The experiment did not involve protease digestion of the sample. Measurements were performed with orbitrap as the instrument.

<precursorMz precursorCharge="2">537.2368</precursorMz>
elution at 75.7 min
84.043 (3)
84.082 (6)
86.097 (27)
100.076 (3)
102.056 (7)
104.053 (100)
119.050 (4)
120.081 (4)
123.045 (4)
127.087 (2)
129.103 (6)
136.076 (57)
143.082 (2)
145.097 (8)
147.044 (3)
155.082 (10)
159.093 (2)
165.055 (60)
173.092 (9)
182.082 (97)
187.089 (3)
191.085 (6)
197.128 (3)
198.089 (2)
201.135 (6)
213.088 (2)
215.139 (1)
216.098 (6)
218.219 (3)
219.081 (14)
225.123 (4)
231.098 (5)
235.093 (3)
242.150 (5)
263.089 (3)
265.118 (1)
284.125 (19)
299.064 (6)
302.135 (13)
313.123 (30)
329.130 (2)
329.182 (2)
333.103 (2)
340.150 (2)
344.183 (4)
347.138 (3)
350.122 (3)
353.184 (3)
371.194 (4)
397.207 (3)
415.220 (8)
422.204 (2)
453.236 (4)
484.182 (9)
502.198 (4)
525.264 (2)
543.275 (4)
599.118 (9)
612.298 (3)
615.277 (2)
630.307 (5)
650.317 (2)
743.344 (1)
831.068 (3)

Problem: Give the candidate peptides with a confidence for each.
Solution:
1. ATELQSMMY (confidence 99%)

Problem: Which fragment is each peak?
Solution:
  104.053 Imm-M
  182.082 y1
  136.076 Imm-Y
  313.123 y2
  86.097 Imm-L/I
  284.125 b3-H2O
  219.081 SM internal
  302.135 b3
  155.082 b2-H2O
  173.092 b2
  415.220 b4
  145.097 a2
  102.056 Imm-E
  191.085 SM-CO internal
  216.098 QS internal
  242.150 LQ internal
  231.098 TE internal
  630.307 b6
  543.275 b5
  371.194 ELQ internal
  344.183 TEL internal
  350.122 SMM internal
  612.298 b6-H2O
  235.093 MM-CO internal
  353.184 ELQ-H2O internal
  263.089 MM internal
  397.207 b4-H2O
  347.138 QSM internal
  84.043 Imm-E-H2O
  329.182 LQS internal
  198.089 QS-H2O internal
  329.130 QSM-H2O internal
  213.088 TE-H2O internal
  525.264 b5-H2O
  743.344 b7-H2O

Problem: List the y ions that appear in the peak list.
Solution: y1 and y2.

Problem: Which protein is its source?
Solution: Transcription initiation protein SPT3 homolog (SUPT3H, O75486), residues 27 to 35.

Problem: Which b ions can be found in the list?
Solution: b2, b3, b4, b5 and b6.

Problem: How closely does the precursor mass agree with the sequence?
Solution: The m/z calculates to 537.2357, so the error is +2.0 ppm.